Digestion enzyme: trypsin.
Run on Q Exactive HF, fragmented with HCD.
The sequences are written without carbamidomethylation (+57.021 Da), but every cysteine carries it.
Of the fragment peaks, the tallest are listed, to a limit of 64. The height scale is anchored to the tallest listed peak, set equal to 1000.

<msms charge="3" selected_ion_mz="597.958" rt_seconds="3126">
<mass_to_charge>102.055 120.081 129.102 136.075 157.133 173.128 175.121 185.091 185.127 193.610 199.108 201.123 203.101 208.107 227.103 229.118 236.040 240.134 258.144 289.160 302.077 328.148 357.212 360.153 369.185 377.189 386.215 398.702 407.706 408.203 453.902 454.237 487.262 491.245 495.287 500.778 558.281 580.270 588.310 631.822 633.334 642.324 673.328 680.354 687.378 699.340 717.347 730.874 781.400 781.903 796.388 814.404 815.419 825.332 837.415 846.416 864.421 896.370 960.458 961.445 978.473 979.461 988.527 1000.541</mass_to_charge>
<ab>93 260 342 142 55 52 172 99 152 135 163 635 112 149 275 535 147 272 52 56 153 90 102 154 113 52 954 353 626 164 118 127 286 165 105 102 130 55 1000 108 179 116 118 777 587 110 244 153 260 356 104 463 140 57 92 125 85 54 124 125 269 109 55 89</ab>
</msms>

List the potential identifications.
* EKVGVM[Oxidation]FGNPETTPGGR, probability 0.99

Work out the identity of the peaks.
588.31 = y6; 386.22 = y4; 407.71 = y8 2+; 814.40 = y8; 398.70 = y8-H2O 2+; 487.26 = y5; 227.10 = internal PE; 240.13 = b2-H2O; 978.47 = b9; 120.08 = Imm-F; 717.35 = y7; 175.12 = y1; 199.11 = b4-NH3 2+; 193.61 = y4 2+; 846.42 = b8-H2O; 961.45 = b9-NH3; 960.46 = b9-H2O; 642.32 = b6-H2O; 369.19 = y4-NH3; 203.10 = internal TT; 699.34 = y7-H2O; 495.29 = b5-H2O; 796.39 = y8-H2O; 357.21 = b3; 185.09 = internal TT-H2O; 102.06 = a1; 328.15 = internal PET; 864.42 = b8; 289.16 = y3; 258.14 = b2

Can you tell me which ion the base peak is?
m/z 588.310 is identified as y6, representing the last 6 residues (TTPGGR), charge 1+.

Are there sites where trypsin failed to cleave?
Number missed: 1, directly after K2.

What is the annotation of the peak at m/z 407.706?
For m/z 407.706, the assignment is y8 2+: the last 8 residues (PETTPGGR), charge 2+.

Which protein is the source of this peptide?
Protein RecA (recA, A0A3Q8CEI3, Liquorilactobacillus nagelii), residues 196 to 212 (other genes whose proteins hold it: 1).